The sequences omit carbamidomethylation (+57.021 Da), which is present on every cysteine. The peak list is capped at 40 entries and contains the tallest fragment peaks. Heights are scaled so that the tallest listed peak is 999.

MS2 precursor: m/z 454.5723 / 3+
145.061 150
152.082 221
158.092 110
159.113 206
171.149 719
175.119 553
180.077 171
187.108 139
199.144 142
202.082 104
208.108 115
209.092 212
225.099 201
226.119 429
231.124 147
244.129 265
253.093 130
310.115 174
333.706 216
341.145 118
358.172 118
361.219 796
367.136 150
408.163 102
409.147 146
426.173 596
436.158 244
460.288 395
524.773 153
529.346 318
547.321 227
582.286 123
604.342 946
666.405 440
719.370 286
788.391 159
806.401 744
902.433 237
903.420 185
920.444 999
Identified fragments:
- 175.119: y1 +R
- 361.219: y3 +SV
- 460.288: y4 +V
- 547.321: y5 +S
- 604.342: y6 +G
- 719.370: y7 +D
- 806.401: y8 +S
- 920.444: y9 +N
- 524.773: y10²⁺ +K
- 582.286: y11²⁺ +D
- 199.144: b2 +VV
- 158.092: y1-NH3
- 788.391: y8-H2O
- 903.420: y9-NH3
- 171.149: a2
- 145.061: int GS
- 159.113: int SV-CO
- 187.108: int SV
- 202.082: int NS
- 244.129: int DK
- 358.172: int DKN
Plausible peptides:
* VVDKNSDGSVSVR, probability 0.99
Theoretical neutral mass: 1360.6947 Da
Error: +0.3 ppm
Share of listed intensity explained: 63%
Cleavages seen: 10 of 12
From protein: Protein-L-isoaspartate O-methyltransferase (KK1_031793, A0A151RVU3)
Organism: Cajanus cajan
Measured neutral mass: 1360.695 Da

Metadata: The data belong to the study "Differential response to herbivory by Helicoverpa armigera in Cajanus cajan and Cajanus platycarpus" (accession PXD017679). Derived from Cajanus cajan. Leaf protein extraction, FASP digestion with trypsin, C18 stage-tip cleanup, LC-MS/MS on Q Exactive HF. Conditions of this sample: material: leaf. Peptides were generated by digestion with trypsin. Which instrument? Q Exactive HF.